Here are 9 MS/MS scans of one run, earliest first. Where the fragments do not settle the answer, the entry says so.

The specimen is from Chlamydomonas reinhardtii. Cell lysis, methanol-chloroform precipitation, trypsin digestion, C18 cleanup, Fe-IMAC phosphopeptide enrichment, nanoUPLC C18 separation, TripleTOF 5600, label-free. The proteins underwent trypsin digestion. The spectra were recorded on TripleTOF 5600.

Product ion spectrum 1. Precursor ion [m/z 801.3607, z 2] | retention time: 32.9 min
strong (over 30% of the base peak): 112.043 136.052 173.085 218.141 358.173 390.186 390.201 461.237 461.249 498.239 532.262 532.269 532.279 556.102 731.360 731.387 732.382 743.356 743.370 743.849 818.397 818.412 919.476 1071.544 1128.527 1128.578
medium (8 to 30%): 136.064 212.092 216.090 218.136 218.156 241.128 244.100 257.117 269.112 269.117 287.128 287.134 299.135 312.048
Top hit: ATGGAGT[Phospho]STSGAAAAGDAK
Reliability: 0.55
Lower-ranked matches: ATGGAGTS[Phospho]TSGAAAAGDAK [0.30]
Fragment annotation, assuming the first: 287.134 b4 | 358.173 b5 | 390.201 y4 | 461.237 y5 | 498.239 b7-H3PO4 | 532.269 y6 | 731.360 y9 | 818.397 y10

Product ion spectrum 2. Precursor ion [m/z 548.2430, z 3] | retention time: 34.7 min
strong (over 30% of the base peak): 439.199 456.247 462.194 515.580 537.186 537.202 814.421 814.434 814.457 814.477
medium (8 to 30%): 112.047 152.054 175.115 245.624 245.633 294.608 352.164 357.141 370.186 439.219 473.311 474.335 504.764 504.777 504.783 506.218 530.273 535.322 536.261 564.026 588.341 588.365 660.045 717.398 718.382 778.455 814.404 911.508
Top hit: GRSS[Phospho]S[Phospho]PPPEDAVKR
Reliability: 0.50
Lower-ranked matches: GRS[Phospho]SS[Phospho]PPPEDAVKR [0.40]; GRS[Phospho]S[Phospho]SPPPEDAVKR [0.05]
Fragment annotation, assuming the first: 175.115 y1 | 370.186 b4-H3PO4 | 456.247 y8++ | 473.311 y4 | 504.777 y9++ | 515.580 prec-H3PO4+++ | 537.186 b5-H3PO4 | 588.341 y5 | 717.398 y6 | 814.434 y7 | 911.508 y8

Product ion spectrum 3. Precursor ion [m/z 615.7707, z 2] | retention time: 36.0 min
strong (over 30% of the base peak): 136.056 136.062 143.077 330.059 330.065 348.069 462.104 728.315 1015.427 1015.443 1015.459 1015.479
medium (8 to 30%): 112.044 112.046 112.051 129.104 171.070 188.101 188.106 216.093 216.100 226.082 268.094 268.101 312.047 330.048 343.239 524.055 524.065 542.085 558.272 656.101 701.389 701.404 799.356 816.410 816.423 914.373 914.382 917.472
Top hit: NTTDASEAT[Phospho]IK
Reliability: 0.90
Lower-ranked matches: NTTDAS[Phospho]EATIK [0.10]
Chemical formula: C46H80N13O24P
Bonds covered: 4 of 10
Fragment annotation, assuming the first: 188.101 a2 | 216.100 b2 | 728.315 y6 | 799.356 y7 | 816.410 y8-H3PO4 | 914.382 y8 | 1015.427 y9

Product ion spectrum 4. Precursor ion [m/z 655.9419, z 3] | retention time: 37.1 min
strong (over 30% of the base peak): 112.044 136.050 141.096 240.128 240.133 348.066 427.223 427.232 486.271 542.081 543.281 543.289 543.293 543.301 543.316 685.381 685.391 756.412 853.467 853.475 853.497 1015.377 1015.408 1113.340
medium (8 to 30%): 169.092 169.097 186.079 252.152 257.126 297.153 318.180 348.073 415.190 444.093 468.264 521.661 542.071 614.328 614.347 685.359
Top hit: GQAADS[Phospho]DDDSAPAAAGPAGGGK
Reliability: 0.70
Lower-ranked matches: GQAADSDDDS[Phospho]APAAAGPAGGGK [0.15]
Fragment annotation, assuming the first: 240.133 internal APA | 257.126 b3 | 318.180 y4 | 427.232 y11++ | 486.271 y6 | 543.289 y7 | 614.328 y8 | 685.359 y9 | 756.412 y10 | 853.467 y11 | 1015.377 b11-H3PO4 | 1113.340 b11

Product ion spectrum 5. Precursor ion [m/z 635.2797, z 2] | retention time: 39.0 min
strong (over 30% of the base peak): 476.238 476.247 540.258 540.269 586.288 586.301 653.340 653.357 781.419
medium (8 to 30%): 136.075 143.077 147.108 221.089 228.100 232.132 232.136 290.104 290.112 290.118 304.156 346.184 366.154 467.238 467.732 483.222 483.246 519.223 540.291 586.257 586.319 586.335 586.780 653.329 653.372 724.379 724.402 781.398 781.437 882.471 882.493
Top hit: YGS[Phospho]TGALGHNGR
Reliability: 0.80
Lower-ranked matches: YGST[Phospho]GALGHNGR [0.20]
Fragment annotation, assuming the first: 136.075 immonium Y | 221.089 b2 | 232.136 y2 | 290.112 b3-H3PO4 | 346.184 y3 | 476.238 y10-H3PO4++ | 483.246 y4 | 519.223 b6-H3PO4 | 540.258 y5 | 586.288 prec-H3PO4++ | 653.340 y6 | 724.379 y7 | 781.398 y8

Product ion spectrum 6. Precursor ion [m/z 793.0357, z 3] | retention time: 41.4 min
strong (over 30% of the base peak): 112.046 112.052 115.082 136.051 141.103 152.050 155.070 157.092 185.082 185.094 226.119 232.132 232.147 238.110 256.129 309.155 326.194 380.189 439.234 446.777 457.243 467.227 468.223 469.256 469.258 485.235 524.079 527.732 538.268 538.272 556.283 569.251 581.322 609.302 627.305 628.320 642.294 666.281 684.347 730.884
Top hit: SPAGTAAAGAPASSPEPSM[Oxidation]RPGT[Phospho]GR
Reliability: 0.65
Lower-ranked matches: SPAGTAAAGAPASSPEPS[Phospho]M[Oxidation]RPGTGR [0.15]; SPAGTAAAGAPASS[Phospho]PEPSM[Oxidation]RPGTGR [0.05]
Fragment annotation, assuming the first: 185.094 b2 | 226.119 internal PAG | 256.129 b3 | 457.243 a6 | 467.227 b6-H2O | 469.256 y5-H3PO4 | 485.235 b6 | 527.732 y9++ | 538.268 b7-H2O | 556.283 b7 | 609.302 b8-H2O | 627.305 b8

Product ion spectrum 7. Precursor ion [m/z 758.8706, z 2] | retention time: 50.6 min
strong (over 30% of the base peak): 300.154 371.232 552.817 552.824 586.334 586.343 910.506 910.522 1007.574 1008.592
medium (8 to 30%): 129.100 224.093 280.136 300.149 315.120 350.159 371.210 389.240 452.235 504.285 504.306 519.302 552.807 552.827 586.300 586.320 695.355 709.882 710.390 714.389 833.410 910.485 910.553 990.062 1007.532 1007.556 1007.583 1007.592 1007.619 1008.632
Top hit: SGST[Phospho]PPPVQPLNSR
Reliability: 0.65
Lower-ranked matches: S[Phospho]GSTPPPVQPLNSR [0.10]; SGS[Phospho]TPPPVQPLNSR [0.10]
Fragment annotation, assuming the first: 504.285 y9++ | 552.807 y10++ | 586.334 y5 | 709.882 prec-H3PO4++ | 710.390 prec-H3PO4++ iso1 | 714.389 y6 | 833.410 b9-H3PO4 | 910.506 y8 | 1007.556 y9

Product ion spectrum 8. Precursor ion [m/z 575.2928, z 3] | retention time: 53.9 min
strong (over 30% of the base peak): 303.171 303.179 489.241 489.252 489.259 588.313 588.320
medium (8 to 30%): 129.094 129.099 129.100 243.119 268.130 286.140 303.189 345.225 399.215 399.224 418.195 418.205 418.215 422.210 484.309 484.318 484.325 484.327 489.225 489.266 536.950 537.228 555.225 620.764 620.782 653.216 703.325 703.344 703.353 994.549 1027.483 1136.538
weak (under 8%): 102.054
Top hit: IKLEPTTS[Phospho]ADVADGAR
Reliability: 0.45
Lower-ranked matches: IKLEPTT[Phospho]SADVADGAR [0.30]; IKLEPT[Phospho]TSADVADGAR [0.15]
Fragment annotation, assuming the first: 286.140 y6-NH3++ | 303.179 y3 | 418.205 y4 | 484.309 b4 | 489.241 y5 | 588.313 y6 | 620.764 y12++ | 653.216 internal PTTS[Phospho]AD | 703.344 y7 | 1136.538 b10

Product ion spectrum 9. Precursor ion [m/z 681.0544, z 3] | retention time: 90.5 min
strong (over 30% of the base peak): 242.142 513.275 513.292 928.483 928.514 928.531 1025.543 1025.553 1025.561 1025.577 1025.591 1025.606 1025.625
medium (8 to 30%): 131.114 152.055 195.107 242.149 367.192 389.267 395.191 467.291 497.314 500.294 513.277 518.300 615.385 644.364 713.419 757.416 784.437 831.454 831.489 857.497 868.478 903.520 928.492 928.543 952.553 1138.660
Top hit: LQVGVFSATLPPEALEITR
Reliability: 0.90
Chemical formula: C93H153N23O28
Bonds covered: 7 of 18
Fragment annotation: 242.149 b2 | 497.314 b5 | 500.294 y4-H2O | 513.292 y9++ | 518.300 y4 | 784.437 b8-H2O | 831.454 y7 | 928.514 y8 | 1025.561 y9 | 1138.660 y10